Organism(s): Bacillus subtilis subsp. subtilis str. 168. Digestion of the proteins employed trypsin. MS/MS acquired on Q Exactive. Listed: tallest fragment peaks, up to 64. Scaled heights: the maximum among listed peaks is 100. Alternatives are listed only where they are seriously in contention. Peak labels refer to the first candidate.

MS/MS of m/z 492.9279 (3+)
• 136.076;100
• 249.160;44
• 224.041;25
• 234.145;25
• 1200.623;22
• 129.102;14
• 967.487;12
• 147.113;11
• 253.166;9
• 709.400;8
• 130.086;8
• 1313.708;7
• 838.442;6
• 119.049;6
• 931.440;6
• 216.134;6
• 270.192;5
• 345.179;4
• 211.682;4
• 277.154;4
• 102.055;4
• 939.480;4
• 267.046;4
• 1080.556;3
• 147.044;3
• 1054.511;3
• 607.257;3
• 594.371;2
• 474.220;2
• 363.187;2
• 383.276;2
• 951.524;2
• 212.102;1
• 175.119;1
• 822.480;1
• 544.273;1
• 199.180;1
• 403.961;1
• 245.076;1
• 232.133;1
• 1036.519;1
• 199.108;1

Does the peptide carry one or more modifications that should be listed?
No, nothing to report.

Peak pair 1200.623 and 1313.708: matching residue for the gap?
The spacing of 113.085 matches leucine or isoleucine (L/I), whose residue mass is 113.084.

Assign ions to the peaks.
y1 = 147.11 | y2 = 234.15 | y3 = 363.19 | y5 = 607.26 | y8 = 931.44 | y9++ = 544.27 | y10 = 1200.62 | y11 = 1313.71 | b2 = 277.15 | y1-H2O = 129.10 | y1-NH3 = 130.09 | y2-H2O = 216.13 | y3-H2O = 345.18 | y4-H2O = 474.22 | a2 = 249.16 | internal PN = 212.10 | internal DE = 245.08 | internal IR = 270.19 | internal IIR = 383.28 | immonium E = 102.06 | immonium Y = 136.08

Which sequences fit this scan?
YIIRPNIDEESK
Confidence in the match: high
Lower-ranked matches: -

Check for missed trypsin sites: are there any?
Missed cleavages: none.

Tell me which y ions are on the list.
y1, y2, y3, y5, y8, y9, y10 and y11.

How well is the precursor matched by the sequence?
Error in ppm: -0.1 (calculated m/z 492.9279).

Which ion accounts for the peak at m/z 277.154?
That's b2 at m/z 277.154, in other words the first 2 residues (YI), charge 1+.